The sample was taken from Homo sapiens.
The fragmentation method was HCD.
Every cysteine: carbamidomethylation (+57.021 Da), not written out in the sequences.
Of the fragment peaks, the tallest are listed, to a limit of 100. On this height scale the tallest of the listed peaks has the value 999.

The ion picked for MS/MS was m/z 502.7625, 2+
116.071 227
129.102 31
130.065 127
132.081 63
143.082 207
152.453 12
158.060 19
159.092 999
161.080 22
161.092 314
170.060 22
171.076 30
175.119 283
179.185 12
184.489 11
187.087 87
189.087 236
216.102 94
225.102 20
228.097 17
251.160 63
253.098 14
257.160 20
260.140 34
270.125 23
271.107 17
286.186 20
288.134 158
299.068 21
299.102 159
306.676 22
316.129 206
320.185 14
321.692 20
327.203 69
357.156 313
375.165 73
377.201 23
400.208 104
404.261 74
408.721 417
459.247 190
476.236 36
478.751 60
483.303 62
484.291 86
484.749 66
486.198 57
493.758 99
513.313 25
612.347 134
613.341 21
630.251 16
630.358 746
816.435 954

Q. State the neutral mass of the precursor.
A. In daltons, 1003.510, from (m/z − 1.00728) × 2.

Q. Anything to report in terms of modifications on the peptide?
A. No.

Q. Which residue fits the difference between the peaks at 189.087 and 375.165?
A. The gap equals 186.078 and corresponds to tryptophan (W), which has a residue mass of 186.079.

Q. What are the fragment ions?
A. 175.119 = y1 +R | 404.261 = y3 +TK | 251.160 = y4(2+) +P | 630.358 = y5 +E | 816.435 = y6 +W | 408.721 = y6(2+) | 459.247 = y7(2+) +T | 189.087 = b2 +ST | 375.165 = b3 +W | 286.186 = y2-NH3 | 483.303 = y4-H2O | 484.291 = y4-NH3 | 612.347 = y5-H2O | 306.676 = y5-H2O(2+) | 400.208 = y6-NH3(2+) | 171.076 = b2-H2O | 357.156 = b3-H2O | 486.198 = b4-H2O | 161.092 = a2 | 493.758 = p-H2O(2+) | 260.140 = internal-TW-CO | 270.125 = internal-TW-H2O | 288.134 = internal-TW | 316.129 = internal-WE | 327.203 = internal-PTK | 159.092 = immonium W

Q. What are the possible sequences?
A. STWEPTKR
Confidence in the match: very strong, 99%

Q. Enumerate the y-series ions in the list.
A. y1, y3, y4, y5, y6 and y7.

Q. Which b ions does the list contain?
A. b2 and b3.